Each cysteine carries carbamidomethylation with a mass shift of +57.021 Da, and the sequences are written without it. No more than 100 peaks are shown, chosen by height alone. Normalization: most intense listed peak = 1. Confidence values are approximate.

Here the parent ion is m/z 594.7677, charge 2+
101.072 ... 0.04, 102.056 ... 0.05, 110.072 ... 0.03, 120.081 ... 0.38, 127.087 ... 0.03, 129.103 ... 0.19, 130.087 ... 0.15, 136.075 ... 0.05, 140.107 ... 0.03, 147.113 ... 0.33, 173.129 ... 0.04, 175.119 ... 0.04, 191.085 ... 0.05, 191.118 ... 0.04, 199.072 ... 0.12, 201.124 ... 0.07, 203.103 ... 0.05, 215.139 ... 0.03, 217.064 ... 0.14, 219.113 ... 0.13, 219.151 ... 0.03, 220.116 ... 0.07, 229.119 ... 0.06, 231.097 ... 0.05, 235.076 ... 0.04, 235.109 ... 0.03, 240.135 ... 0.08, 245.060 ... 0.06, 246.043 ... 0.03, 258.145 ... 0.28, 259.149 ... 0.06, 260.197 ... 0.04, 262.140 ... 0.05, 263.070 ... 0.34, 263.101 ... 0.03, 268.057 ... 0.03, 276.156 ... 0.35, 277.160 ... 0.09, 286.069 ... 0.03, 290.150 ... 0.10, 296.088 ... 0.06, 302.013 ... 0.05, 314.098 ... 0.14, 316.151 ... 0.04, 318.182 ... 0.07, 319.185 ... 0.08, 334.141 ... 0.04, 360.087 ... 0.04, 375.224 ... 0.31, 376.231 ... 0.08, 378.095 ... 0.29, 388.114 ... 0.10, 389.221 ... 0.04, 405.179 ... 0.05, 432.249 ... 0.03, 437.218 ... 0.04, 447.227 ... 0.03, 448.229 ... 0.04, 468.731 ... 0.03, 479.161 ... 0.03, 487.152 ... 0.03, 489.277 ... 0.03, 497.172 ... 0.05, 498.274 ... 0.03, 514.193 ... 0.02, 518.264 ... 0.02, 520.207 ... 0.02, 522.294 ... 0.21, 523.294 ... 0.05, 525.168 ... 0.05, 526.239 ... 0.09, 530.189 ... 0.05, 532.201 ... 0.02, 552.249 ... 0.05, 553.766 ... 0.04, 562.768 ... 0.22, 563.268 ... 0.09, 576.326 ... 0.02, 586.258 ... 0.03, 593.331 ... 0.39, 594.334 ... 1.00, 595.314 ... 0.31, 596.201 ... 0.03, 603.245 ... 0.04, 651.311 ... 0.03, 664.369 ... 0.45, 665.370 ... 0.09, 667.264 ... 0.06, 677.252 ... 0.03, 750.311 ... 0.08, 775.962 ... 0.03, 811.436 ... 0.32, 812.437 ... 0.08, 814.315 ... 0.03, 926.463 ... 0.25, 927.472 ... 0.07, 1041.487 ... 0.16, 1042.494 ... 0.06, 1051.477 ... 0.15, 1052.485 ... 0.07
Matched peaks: y6 at 664.369; imm. F at 120.081; y2 at 276.156; b2 at 263.070; y1 at 147.113; y7 at 811.436; y3 at 375.224; b3 at 378.095; y2-H2O at 258.145; y8 at 926.463; parent-CH4SO(2+) at 562.768; y4 at 522.294; y1-H2O at 129.103; y9 at 1041.487; y1-NH3 at 130.087; b3-CH4SO at 314.098; FA internal at 219.113; b2-CH4SO at 199.072; FAA internal at 290.150; y2 iso1 at 277.160; parent-CH4SO(2+) iso1 at 563.268; y6 iso1 at 665.370; y3 iso1 at 376.231; y7 iso1 at 812.437; b7-CH4SO at 750.311; VE-CO internal at 201.124; AFV internal at 318.182; y8 iso1 at 927.472; y2-H2O iso1 at 259.149; VE internal at 229.119; b2-H2O at 245.060; y9 iso1 at 1042.494; DFAA internal at 405.179; y4 iso1 at 523.294; b4 at 525.168; imm. E at 102.056; a4 at 497.172; FAAF internal at 437.218; b6-CH4SO at 603.245; DFA internal at 334.141; b3-H2O at 360.087; a2 at 235.076; AAFV internal at 389.221; FA-CO internal at 191.118; AFVE internal at 447.227; DF-CO internal at 235.109; DF internal at 263.101; b7 at 814.315; parent-NH3(2+) at 586.258; b5-CH4SO at 532.201
Best candidate: M[Oxidation]DDFAAFVEK
Reliability: almost certain, 99%
PTMs: oxidation on M1 | Chemical formula: C53H77N11O18S | Theoretical neutral mass: 1187.5169 Da | Precursor error: +3.3 ppm | Intensity explained: 62% | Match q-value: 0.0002 | Taxon: Homo sapiens | Order not fixed by the main ion series: none

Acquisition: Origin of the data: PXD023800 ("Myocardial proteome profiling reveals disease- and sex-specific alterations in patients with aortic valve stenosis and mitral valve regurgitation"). Derived from Homo sapiens. The sample: run type: pooled QC; method: Q Exactive HF-X, label-free data-dependent acquisition, unfractionated. For digestion, trypsin was used. Fragmentation = HCD.